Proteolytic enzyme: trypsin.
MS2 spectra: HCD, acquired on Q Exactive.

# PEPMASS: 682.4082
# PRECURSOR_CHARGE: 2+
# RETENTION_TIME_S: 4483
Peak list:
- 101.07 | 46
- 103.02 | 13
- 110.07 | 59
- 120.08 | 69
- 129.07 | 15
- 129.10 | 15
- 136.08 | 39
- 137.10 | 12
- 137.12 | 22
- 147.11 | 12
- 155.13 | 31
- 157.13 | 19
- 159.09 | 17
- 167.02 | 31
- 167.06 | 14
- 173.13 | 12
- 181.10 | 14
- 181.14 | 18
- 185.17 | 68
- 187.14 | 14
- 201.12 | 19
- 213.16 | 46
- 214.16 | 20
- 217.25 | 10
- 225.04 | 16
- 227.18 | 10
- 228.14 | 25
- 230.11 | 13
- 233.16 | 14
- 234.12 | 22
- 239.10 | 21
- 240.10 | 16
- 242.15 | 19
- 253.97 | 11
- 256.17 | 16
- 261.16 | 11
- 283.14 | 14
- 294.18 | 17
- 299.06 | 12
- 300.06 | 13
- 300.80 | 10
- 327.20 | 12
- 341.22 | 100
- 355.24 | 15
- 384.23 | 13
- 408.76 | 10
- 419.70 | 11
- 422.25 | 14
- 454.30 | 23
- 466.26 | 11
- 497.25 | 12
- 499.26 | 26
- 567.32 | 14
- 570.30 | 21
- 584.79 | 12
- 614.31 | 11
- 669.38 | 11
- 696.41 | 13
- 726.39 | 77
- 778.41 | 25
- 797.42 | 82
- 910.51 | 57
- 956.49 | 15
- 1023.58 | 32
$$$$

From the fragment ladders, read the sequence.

Precursor (2+) at m/z 682.4082: neutral mass 1362.802 Da.

y-ion ladder, read starting at the C-terminus, from H2O plus a proton (19.018):
y1 155.13: +136.11 = K(+8.01)
y2 256.17: +101.04 = T
y3 384.23: +128.06 = Q
y4 499.26: +115.03 = D
y5 570.30: +71.04 = A
y? 726.39: +156.09 = a mass that would fit R, or G + V
y? 797.42: +71.03 = A
y? 910.51: +113.09 = L/I
Step from the final y ion to the whole peptide (MH+): 453.30 = a gap of unknown composition

The b series is read from the N-terminus and starts from a proton (1.007):
b2 213.16: +212.15 = a mass that would fit L/I + V
b3 341.22: +128.06 = Q
b4 454.30: +113.08 = L/I

Putting the steps together: [212.15]QLLA[156.09]ADQTK(+8.01). This is not a full sequence. Read L as L or I.

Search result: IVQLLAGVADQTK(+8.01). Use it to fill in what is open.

IV accounts for the 212.15 gap (calc. 212.152).
GV accounts for the 156.09 gap (calc. 156.090).
Total: 1362.796 Da calculated, 1362.802 Da from the precursor.

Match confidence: secure
Peak annotations: Imm-Q (101.07), internal AG (129.07), y1-H2O+ (137.12), y1+ (155.13), a2+ (185.17), b2+ (213.16), internal QL-CO (214.16), internal LL (227.18), internal VQ (228.14), internal QT (230.11), internal QL (242.15), y2+ (256.17), b3+ (341.22), internal QLL (355.24), y3+ (384.23), b4+ (454.30), y4+ (499.26), y11-H2O++ (567.32), y5+ (570.30), y7+ (726.39), y8+ (797.42), y9+ (910.51)